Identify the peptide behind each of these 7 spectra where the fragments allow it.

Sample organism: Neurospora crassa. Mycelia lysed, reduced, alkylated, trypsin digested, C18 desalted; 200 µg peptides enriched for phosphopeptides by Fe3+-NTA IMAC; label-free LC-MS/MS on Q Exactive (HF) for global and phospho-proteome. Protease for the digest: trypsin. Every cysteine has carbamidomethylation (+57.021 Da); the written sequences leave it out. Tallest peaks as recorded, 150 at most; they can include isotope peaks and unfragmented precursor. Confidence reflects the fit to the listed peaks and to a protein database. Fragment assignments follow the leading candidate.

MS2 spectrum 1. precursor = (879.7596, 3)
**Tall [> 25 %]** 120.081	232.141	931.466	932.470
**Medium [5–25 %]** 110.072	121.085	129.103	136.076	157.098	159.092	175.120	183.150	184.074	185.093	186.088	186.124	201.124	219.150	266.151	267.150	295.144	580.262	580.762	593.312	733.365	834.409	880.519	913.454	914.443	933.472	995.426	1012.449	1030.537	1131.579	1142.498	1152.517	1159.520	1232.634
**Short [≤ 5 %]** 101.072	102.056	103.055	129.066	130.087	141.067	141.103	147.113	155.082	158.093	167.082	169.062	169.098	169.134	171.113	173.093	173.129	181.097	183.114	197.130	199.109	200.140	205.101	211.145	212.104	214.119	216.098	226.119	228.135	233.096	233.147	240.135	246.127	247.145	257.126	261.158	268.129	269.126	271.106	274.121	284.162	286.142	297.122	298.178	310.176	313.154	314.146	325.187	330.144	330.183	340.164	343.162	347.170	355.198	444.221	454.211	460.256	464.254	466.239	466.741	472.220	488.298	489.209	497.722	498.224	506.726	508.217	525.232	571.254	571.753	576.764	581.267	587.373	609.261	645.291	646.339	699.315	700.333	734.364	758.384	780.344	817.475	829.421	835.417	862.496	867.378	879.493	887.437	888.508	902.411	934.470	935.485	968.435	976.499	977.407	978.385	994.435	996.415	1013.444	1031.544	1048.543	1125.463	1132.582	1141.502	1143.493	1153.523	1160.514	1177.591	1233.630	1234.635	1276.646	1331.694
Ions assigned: 175.120 y1, 488.298 y4, 587.373 y5, 817.475 y7, 888.508 y8, 1048.543 y9, 1177.591 y10, 1276.646 y11, 233.096 b2, 158.093 y1-NH3, 205.101 a2, 101.072 immonium Q, 102.056 immonium E
Ranking:
1. TMLNCIDNSGAALVECAMVVGQKR (confidence 0.60)

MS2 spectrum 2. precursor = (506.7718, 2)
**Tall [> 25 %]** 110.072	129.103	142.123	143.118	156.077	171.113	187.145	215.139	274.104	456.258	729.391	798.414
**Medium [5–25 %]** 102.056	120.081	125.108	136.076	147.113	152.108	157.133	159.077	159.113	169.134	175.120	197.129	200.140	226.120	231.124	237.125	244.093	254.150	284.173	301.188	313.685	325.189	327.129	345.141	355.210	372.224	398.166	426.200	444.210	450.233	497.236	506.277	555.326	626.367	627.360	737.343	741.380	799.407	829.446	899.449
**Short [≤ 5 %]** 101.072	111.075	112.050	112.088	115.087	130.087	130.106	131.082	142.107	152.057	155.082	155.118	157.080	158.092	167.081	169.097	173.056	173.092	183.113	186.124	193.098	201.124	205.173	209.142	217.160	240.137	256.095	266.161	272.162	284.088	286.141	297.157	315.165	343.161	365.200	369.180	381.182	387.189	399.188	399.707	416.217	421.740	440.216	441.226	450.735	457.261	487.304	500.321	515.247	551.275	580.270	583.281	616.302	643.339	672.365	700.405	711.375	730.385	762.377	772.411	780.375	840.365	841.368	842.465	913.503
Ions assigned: 156.077 y1, 284.173 y2, 355.210 y3, 456.258 y4, 555.326 y5, 626.367 y6, 313.685 y6²⁺, 798.414 y8, 399.707 y8²⁺, 899.449 y9, 450.233 y9²⁺, 215.139 b2, 272.162 b3, 387.189 b4, 266.161 y2-H2O, 441.226 y9-H2O²⁺, 197.129 b2-H2O, 254.150 b3-H2O, 369.180 b4-H2O, 440.216 b5-H2O, 711.375 b8-H2O, 187.145 a2, 244.093 internal-GDA, 256.095 internal-TGD-H2O, 274.104 internal-TGD, 286.141 internal-DAV, 301.188 internal-TAK, 343.161 internal-GDAV, 345.141 internal-TGDA, 110.072 immonium H, 111.075 immonium H M+1, 157.080 y1 M+1, 450.735 y9²⁺ M+1, 457.261 y4 M+1
Ranking:
1. LTGDAVTAKH (confidence 0.99)

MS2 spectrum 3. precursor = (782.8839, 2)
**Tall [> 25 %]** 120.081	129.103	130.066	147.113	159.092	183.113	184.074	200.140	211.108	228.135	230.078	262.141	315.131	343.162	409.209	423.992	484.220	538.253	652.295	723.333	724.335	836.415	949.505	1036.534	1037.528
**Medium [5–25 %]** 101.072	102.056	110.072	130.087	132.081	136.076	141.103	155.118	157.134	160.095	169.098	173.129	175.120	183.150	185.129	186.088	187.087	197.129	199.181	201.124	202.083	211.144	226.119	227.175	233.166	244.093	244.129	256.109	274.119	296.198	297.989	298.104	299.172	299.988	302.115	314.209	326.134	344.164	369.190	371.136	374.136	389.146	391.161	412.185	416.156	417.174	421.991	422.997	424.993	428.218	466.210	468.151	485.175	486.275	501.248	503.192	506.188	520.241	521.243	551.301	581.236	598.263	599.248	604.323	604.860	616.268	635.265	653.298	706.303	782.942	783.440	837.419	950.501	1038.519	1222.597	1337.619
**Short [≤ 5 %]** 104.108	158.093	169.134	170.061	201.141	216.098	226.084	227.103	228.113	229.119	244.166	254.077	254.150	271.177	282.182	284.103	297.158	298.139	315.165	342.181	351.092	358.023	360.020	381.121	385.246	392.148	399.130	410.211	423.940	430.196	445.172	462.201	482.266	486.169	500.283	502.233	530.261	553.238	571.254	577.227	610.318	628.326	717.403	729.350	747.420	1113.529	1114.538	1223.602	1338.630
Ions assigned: 147.113 y1, 262.141 y2, 409.209 y3, 538.253 y4, 652.295 y5, 723.333 y6, 836.415 y7, 949.505 y8, 1036.534 y9, 228.135 b2, 343.162 b3, 616.268 b5, 129.103 y1-H2O, 130.087 y1-NH3, 244.129 y2-H2O, 520.241 y4-H2O, 635.265 y5-NH3, 706.303 y6-NH3, 211.108 b2-NH3, 326.134 b3-NH3, 598.263 b5-H2O, 599.248 b5-NH3, 200.140 a2, 315.165 a3, 157.134 internal-IA-CO, 158.093 internal-AN-CO, 173.129 internal-SL-CO, 183.113 internal-SL-H2O, 185.129 internal-IA, 186.088 internal-AN, 199.181 internal-LI-CO, 201.124 internal-SL, 202.083 internal-ND-CO, 216.098 internal-NE-CO, 226.084 internal-NE-H2O, 227.175 internal-LI, 230.078 internal-ND, 244.093 internal-NE, 256.109 internal-WS-H2O, 274.119 internal-WS, 296.198 internal-SLI-H2O, 299.172 internal-IAN, 302.115 internal-DW, 314.209 internal-SLI, 315.131 internal-ANE, 371.136 internal-DWS-H2O, 374.136 internal-EFD-H2O, 385.246 internal-SLIA, 389.146 internal-DWS, 391.161 internal-NEF, 392.148 internal-EFD, 416.156 internal-NDW, 428.218 internal-IANE, 462.201 internal-ANEF, 502.233 internal-DWSL, 503.192 internal-NDWS, 506.188 internal-NEFD, 102.056 immonium E, 120.081 immonium F, 159.092 immonium W, 160.095 immonium W M+1, 201.141 a2 M+1, 344.164 b3 M+1, 410.211 y3 M+1, 521.243 y4-H2O M+1, 653.298 y5 M+1, 724.335 y6 M+1, 837.419 y7 M+1, 950.501 y8 M+1
Ranking:
1. INDWSLIANEFDK (confidence 0.99)

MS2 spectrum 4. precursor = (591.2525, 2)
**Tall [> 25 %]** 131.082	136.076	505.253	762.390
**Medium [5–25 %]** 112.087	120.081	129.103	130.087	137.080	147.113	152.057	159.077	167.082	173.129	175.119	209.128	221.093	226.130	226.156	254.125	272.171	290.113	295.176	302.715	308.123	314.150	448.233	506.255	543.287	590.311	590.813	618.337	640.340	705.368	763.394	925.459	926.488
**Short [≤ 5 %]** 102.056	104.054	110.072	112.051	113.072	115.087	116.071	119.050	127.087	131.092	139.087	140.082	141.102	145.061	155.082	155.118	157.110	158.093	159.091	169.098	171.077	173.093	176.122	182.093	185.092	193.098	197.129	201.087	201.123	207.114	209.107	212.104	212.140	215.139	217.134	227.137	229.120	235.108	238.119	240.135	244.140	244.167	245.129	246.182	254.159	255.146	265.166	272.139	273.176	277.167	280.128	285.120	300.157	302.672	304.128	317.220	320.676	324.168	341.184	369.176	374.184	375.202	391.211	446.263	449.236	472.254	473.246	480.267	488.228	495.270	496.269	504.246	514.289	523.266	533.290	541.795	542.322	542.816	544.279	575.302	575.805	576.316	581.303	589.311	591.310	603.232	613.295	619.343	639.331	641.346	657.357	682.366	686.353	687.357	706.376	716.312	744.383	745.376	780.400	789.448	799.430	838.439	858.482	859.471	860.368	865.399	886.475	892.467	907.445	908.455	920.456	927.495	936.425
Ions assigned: 175.119 y1, 603.232 y5, 716.312 y6, 860.368 y8, 159.077 b2, 157.110 y1-H2O, 158.093 y1-NH3, 244.140 y2-H3PO4, 391.211 y3-H3PO4, 448.233 y4-H3PO4, 505.253 y5-H3PO4, 618.337 y6-H3PO4, 705.368 y7-H3PO4, 762.390 y8-H3PO4, 925.459 y9-H3PO4, 304.128 b3-H2O, 131.082 a2, 145.061 internal-GS, 173.129 internal-SI-CO, 193.098 internal-YG-CO, 201.123 internal-SI, 207.114 internal-AY-CO, 221.093 internal-YG, 235.108 internal-AY, 290.113 internal-YGS-H2O, 308.123 internal-YGS, 375.202 internal-IGGF, 112.087 immonium R-NH3, 120.081 immonium F, 136.076 immonium Y, 137.080 immonium Y M+1, 176.122 y1 M+1, 449.236 y4-H3PO4 M+1, 506.255 y5-H3PO4 M+1, 619.343 y6-H3PO4 M+1, 706.376 y7-H3PO4 M+1, 763.394 y8-H3PO4 M+1
Ranking:
1. SAYGSIGGFS[Phospho]R (confidence 0.99)

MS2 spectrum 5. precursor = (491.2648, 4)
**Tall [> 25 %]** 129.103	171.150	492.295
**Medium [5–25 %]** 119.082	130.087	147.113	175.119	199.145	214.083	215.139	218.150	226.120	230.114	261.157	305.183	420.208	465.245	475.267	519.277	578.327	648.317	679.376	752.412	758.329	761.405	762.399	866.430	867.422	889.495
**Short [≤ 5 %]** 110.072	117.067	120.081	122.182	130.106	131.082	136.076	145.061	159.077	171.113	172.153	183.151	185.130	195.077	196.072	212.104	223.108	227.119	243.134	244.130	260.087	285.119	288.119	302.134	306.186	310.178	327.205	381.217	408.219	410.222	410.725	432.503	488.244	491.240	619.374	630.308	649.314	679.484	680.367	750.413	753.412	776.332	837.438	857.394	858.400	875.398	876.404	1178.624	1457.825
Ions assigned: 147.113 y1, 218.150 y2, 305.183 y3, 420.208 y4, 519.277 y5, 648.317 y6, 761.405 y7, 889.495 y8, 199.145 b2, 129.103 y1-H2O, 130.087 y1-NH3, 630.308 y6-H2O, 171.150 a2, 226.120 internal-VSG-H2O, 244.130 internal-VSG, 260.087 internal-SGD, 288.119 internal-TGE, 302.134 internal-VDS, 130.106 y1-H2O M+1, 172.153 a2 M+1, 306.186 y3 M+1
Ranking:
1. VVSGDKTGETVKLEVDSAK (confidence 0.99)

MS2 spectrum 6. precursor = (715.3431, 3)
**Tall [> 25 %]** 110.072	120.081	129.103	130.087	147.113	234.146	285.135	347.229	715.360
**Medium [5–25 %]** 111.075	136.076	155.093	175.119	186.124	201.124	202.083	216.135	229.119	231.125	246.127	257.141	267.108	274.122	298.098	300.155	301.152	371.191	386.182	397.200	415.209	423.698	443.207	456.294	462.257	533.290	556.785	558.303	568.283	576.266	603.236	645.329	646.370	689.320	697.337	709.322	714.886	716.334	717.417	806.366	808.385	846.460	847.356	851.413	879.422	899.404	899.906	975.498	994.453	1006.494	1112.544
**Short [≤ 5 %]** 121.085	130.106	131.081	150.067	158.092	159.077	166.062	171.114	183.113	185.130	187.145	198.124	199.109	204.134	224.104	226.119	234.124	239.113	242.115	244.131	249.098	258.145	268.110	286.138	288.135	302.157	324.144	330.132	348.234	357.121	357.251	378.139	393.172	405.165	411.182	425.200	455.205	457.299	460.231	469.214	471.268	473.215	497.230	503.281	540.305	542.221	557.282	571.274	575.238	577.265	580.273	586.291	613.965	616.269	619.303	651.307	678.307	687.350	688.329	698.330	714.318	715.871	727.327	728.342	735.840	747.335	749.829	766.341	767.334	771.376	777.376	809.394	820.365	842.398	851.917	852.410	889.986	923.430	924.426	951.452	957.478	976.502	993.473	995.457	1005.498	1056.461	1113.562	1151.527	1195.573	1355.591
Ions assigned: 147.113 y1, 234.146 y2, 347.229 y3, 462.257 y4, 533.290 y5, 646.370 y6, 717.417 y7, 846.460 y8, 975.498 y9, 1112.544 y10, 556.785 y10²⁺, 851.413 y15²⁺, 993.473 y17²⁺, 159.077 b2, 443.207 b4, 603.236 b5, 847.356 b7, 749.829 b13²⁺, 806.366 b14²⁺, 899.404 b16²⁺, 129.103 y1-H2O, 130.087 y1-NH3, 216.135 y2-H2O, 957.478 y9-H2O, 842.398 y15-H2O²⁺, 288.135 b3-H2O, 425.200 b4-H2O, 1151.527 b10-H2O, 576.266 b10-H2O²⁺, 131.081 a2, 415.209 a4, 575.238 a5, 183.113 internal-LS-H2O, 185.130 internal-AL, 186.124 internal-GK, 201.124 internal-LS, 229.119 internal-DL, 239.113 internal-HE-CO, 246.127 internal-CL-CO, 249.098 internal-HE-H2O, 257.141 internal-FH-CO, 267.108 internal-HE, 274.122 internal-CL, 285.135 internal-FH, 298.098 internal-HC, 300.155 internal-LAD, 330.132 internal-EEA, 371.191 internal-ALAD, 386.182 internal-TFH, 405.165 internal-CLM, 411.182 internal-HCL, 542.221 internal-HCLM, 110.072 immonium H, 120.081 immonium F, 111.075 immonium H M+1, 121.085 immonium F M+1, 130.106 y1-H2O M+1, 258.145 internal-FH-CO M+1, 268.110 internal-HE M+1, 286.138 internal-FH M+1, 348.234 y3 M+1, 557.282 y10²⁺ M+1, 851.917 y15²⁺ M+1, 899.906 b16²⁺ M+1, 976.502 y9 M+1
Ranking:
1. GTFHCLMGKHEEALADLSK (confidence 0.99)

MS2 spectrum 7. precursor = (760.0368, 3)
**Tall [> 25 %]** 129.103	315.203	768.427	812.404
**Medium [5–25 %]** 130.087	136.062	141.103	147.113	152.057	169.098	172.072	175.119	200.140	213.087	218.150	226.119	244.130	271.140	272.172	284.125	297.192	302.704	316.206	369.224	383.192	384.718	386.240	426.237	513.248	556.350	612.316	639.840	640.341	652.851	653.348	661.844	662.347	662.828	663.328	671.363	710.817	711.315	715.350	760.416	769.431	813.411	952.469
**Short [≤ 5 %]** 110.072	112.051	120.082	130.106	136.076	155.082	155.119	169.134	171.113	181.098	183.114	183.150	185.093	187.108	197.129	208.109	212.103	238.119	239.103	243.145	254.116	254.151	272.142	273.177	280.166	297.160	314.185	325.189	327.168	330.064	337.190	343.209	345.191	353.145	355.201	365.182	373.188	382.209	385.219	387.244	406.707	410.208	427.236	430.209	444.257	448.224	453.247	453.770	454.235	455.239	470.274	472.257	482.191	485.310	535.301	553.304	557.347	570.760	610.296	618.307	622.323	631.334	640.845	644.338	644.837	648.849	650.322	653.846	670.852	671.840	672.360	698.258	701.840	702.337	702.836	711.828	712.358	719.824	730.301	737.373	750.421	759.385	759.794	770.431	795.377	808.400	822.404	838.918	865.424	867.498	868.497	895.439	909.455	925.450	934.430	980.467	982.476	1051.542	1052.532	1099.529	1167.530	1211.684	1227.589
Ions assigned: 147.113 y1, 218.150 y2, 315.203 y3, 386.240 y4, 485.310 y5, 556.350 y6, 768.427 y8, 384.718 y8²⁺, 867.498 y9, 200.140 b2, 314.185 b3, 470.274 b5, 644.338 b7, 129.103 y1-H2O, 130.087 y1-NH3, 297.192 y3-H2O, 750.421 y8-H2O, 661.844 y13-H3PO4²⁺, 701.840 y13-H2O²⁺, 702.337 y13-NH3²⁺, 183.114 b2-NH3, 297.160 b3-NH3, 453.247 b5-NH3, 795.377 b15-H2O²⁺, 226.119 internal-GVS-H2O, 244.130 internal-GVS, 271.140 internal-NGV, 284.125 internal-PDA, 383.192 internal-VPDA, 130.106 y1-H2O M+1, 272.142 internal-NGV M+1, 316.206 y3 M+1, 385.219 y8²⁺ M+1, 387.244 y4 M+1, 662.347 y13-H3PO4²⁺ M+1, 702.836 y13-NH3²⁺ M+1, 769.431 y8 M+1, 770.431 y8 M+2, 868.497 y9 M+1
Ranking:
1. AKNGVSSDVET[Phospho]DKVPDAVAPAK (confidence 0.95)